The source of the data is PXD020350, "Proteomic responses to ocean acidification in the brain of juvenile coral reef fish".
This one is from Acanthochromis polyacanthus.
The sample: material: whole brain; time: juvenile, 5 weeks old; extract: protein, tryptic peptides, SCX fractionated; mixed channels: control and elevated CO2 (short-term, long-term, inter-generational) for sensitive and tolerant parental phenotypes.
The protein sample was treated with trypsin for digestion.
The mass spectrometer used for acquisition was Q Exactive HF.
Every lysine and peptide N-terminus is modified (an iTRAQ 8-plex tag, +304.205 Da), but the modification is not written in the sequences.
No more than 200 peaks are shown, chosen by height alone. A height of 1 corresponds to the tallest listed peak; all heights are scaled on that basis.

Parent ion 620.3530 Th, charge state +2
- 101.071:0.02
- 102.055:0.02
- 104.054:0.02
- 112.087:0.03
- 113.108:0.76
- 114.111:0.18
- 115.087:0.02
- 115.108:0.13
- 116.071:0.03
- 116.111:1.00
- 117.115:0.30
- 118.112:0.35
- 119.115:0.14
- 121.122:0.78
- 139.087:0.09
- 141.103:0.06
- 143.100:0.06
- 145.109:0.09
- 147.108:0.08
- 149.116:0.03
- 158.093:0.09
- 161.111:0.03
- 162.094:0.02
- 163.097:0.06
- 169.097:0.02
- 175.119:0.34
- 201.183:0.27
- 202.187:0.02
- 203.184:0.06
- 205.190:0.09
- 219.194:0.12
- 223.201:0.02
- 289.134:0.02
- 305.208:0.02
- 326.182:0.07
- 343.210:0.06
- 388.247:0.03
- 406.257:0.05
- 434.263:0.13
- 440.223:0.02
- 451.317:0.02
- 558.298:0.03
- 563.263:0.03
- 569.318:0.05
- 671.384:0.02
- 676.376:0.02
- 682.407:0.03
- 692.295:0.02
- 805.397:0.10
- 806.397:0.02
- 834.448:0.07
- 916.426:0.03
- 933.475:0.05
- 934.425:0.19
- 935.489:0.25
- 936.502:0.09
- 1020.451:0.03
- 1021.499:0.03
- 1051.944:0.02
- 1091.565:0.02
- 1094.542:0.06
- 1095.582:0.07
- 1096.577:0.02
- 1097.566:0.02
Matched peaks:
| m/z | ion |
|---|---|
| 116.11 | reporter ion |
| 121.12 | reporter ion |
| 113.11 | reporter ion |
| 118.11 | reporter ion |
| 175.12 | y1+ |
| 117.12 | reporter ion |
| 114.11 | reporter ion |
| 119.12 | reporter ion |
| 115.11 | reporter ion |
| 158.09 | y1-NH3+ |
| 326.18 | y3-NH3+ |
| 834.45 | y7+ |
| 343.21 | y3+ |
| 406.26 | b1+ |
| 569.32 | b2+ |
| 112.09 | imm. R-NH3 |
| 558.30 | y5+ |
| 682.41 | b3+ |
| 671.38 | y6+ |
| 440.22 | y4-NH3+ |
Peptide call: TYITNPAR
How sure: 99%
Modifications: only the fixed ones
Formula: C48[13C]7H90N15[15N]O16
Calculated monoisotopic mass: 1238.6926 Da
Backbone bonds with an ion: 5 of 7
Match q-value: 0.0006
From protein: Hephaestin (A0A3Q1GL81)
Taxon: Acanthochromis polyacanthus